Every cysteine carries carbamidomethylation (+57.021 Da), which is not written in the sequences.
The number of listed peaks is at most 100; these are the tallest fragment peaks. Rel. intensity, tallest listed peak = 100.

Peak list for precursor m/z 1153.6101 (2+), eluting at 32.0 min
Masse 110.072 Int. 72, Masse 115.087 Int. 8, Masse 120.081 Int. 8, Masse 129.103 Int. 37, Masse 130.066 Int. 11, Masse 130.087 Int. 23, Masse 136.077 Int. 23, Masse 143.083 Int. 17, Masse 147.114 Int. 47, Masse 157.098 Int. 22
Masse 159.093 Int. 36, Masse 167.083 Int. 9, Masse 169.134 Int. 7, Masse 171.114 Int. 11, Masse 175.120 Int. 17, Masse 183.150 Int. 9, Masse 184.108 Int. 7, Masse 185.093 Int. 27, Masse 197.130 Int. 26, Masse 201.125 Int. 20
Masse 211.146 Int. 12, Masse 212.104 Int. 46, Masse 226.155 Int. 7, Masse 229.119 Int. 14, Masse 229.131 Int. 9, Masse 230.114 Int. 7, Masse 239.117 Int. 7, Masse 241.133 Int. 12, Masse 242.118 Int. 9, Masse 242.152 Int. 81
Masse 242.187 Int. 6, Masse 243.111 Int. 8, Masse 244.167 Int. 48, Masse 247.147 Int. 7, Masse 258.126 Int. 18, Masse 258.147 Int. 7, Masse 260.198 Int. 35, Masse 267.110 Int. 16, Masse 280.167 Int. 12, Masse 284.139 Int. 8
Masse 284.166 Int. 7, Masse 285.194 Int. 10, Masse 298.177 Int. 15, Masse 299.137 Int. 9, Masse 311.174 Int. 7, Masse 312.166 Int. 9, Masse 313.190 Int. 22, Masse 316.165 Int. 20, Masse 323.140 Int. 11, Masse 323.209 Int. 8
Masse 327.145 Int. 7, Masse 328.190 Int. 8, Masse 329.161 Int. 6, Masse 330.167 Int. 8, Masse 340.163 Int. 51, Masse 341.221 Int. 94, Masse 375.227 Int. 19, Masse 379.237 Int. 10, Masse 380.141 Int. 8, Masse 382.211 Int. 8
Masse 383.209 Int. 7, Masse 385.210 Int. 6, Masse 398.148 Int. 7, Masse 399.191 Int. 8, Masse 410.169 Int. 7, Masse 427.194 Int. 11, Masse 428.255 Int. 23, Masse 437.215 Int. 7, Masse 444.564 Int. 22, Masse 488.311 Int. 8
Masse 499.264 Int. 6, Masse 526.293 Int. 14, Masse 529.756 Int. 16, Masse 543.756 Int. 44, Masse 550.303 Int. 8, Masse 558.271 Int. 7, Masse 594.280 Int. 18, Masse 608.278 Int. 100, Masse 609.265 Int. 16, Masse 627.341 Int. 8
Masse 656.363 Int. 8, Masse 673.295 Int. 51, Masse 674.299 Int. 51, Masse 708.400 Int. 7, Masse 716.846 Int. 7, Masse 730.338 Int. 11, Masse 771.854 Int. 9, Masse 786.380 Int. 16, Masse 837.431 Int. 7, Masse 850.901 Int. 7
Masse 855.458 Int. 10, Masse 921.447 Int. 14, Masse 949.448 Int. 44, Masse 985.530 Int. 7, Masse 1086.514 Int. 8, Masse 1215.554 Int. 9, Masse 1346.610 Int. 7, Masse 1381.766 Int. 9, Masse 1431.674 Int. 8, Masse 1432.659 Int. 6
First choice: AAVAWSPNQPLSVETVEVSPPK
Conf.: 99%
Alternatives: nothing close
Modifications: none | Elemental formula: C104H164N26O33 | Calculated monoisotopic mass: 2305.1954 Da | Matched intensity: 36% | Bonds covered: 10 of 21 | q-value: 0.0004 | Source protein: S-(hydroxymethyl)glutathione dehydrogenase (CSKR_112336, A0A8T1M484) | Residues the ladder does not order: W5-Q9, P10-V13, E14-V16, E17-V18
Assigned peaks:
115.087 a2
129.103 y1-H2O
130.087 y1-NH3
143.083 b2
147.114 y1
159.093 W immonium
226.155 y2-H2O
242.152 b3
244.167 y2
280.167 PLS-H2O internal
285.194 a4
298.177 PLS internal
299.137 SPN internal
313.190 b4
323.209 y3-H2O
328.190 VEV internal
330.167 VET internal
340.163 PNQ internal
341.221 y3
427.194 SPNQ internal
428.255 y4
437.215 PNQP internal
526.293 PLSVE internal
550.303 PNQPL internal
627.341 PLSVET internal
656.363 y6
985.530 y9
1381.766 y13

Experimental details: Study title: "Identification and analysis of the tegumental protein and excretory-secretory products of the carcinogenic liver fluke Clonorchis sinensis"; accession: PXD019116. Organisms in this study: Rattus norvegicus and Clonorchis sinensis. The sample: time: adult stage. Proteolysis was carried out with trypsin. The data come from LTQ Orbitrap Elite.